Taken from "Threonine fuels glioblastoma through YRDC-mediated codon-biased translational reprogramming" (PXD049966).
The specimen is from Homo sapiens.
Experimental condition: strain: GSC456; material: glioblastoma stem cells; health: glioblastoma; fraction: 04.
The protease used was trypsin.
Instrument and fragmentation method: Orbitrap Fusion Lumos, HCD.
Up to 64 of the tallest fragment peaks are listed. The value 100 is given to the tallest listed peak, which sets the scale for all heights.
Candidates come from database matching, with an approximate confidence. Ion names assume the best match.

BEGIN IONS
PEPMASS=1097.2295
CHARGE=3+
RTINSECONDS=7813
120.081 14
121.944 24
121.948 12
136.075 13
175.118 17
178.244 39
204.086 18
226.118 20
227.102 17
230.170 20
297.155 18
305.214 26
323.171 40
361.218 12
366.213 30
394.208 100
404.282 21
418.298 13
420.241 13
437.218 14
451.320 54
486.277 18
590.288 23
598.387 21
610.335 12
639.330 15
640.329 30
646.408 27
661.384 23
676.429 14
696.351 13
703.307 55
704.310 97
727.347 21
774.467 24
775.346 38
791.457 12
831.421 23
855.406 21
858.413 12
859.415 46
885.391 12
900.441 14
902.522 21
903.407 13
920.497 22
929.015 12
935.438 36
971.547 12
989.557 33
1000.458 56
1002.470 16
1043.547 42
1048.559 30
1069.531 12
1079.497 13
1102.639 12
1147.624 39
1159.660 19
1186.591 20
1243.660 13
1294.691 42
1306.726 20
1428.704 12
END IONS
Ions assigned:
- imm(F), 120.081
- y1, 175.118
- cleaved tag, 305.214
- y3, 361.218
- b1, 404.282
- y6, 590.288
- b3, 661.384
- y7, 727.347
- b4, 774.467
- y8, 855.406
- b5, 902.522
- b6-H2O, 971.547
- b6, 989.557
- y9, 1002.470
- b7, 1102.639
- b8, 1159.660
- y11, 1186.591
- b9, 1306.726
Match: (+304.21)-VQELQSLGFGPEEGSLQALFQHGGDVSR, secure, 99%
PTMs: a TMTpro tag on the N-terminus | Formula: C138[13C]7H226N38[15N]2O47 | Precursor mass error: -1.0 ppm | Bonds covered: 15 of 27 | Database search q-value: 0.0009 | From protein: E3 ubiquitin-protein ligase RNF31 (RNF31, Q96EP0) | Protein positions: 580-607 | Protein's organism: Homo sapiens | Neutral mass: 3288.667 Da | Order taken from the database: Q2-E3, G10-Q17, A18-L19, G23-D25, V26-S27